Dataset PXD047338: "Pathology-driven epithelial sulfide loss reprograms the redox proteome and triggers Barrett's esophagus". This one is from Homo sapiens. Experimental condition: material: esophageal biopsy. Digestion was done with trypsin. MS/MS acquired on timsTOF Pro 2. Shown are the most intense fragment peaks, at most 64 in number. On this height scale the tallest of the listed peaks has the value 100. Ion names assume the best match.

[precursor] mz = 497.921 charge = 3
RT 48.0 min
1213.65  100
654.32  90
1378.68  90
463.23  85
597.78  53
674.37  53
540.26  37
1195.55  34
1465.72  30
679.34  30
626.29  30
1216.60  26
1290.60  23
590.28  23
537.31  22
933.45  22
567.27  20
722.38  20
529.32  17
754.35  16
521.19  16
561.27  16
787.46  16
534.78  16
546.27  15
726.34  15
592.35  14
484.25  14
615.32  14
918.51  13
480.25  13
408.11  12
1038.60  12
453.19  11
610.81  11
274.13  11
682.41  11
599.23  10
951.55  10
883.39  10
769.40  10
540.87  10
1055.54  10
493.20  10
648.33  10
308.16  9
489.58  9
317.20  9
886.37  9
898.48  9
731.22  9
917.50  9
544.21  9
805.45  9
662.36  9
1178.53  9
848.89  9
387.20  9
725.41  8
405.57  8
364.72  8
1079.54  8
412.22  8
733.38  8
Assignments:
654.32: y(10) 2+
1378.68: y(11)
597.78: y(9) 2+
674.37: y(5)
540.26: y(8) 2+
1290.60: y(10)-NH3
537.31: y(4)
521.19: internal LDM(diox)E
787.46: y(6)
898.48: y(7)-H2O
1079.54: y(8)
Putative peptide: LALDM(diox)EIHAYRK (0.90)
Calculated monoisotopic mass: 1490.7551 Da
Share of listed intensity explained: 32%
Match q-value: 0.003
Organism: Homo sapiens
Neutral mass: 1490.741 Da
Order not shown by the fragments: M5-E6, A9-K12